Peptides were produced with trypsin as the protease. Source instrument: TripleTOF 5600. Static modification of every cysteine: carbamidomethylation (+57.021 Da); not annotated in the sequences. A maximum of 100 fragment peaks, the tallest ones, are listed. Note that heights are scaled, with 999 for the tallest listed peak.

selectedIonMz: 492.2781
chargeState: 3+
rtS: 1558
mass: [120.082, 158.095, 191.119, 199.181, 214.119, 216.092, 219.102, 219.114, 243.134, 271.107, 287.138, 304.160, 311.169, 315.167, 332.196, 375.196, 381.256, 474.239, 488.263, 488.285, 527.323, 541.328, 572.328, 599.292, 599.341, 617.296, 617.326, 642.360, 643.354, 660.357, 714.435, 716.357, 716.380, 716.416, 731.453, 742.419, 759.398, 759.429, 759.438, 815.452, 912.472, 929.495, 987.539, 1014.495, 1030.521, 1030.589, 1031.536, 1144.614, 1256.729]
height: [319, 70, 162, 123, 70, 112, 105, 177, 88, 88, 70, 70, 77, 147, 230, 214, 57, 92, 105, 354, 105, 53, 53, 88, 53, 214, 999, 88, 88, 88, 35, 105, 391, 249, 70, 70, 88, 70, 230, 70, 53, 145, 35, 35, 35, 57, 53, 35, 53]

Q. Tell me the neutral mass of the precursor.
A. Evaluating 3 × (m/z − 1.00728) gives 1473.812 Da.

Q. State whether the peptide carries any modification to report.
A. None.

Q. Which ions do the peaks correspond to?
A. 617.33: y5, 716.38: y6, 488.29: y4, 120.08: imm. F, 759.44: b7, 332.20: b3, 375.20: y3, 219.11: b2, 191.12: a2, 315.17: internal TNV, 929.50: y8, 642.36: b6-H2O, 243.13: internal EL, 599.29: y5-H2O, 643.35: b6-NH3, 660.36: b6, 214.12: internal NV, 158.10: y1-NH3, 287.14: y2-NH3, 304.16: y2, 742.42: b7-NH3, 815.45: y7, 572.33: y10++, 912.47: y8-NH3, 1256.73: y11, 987.54: b9, 1030.52: y9

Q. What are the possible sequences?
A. AFLLTNVVELAER
Reliability: near certain

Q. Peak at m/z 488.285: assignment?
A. m/z 488.285, ion y4, the last 4 residues (LAER), charge 1+.

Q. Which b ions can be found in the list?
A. b2, b3, b6, b7 and b9.

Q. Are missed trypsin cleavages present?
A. It has none.

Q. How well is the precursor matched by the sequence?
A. Taking 492.2803 as the calculated m/z, the error equals -4.5 ppm.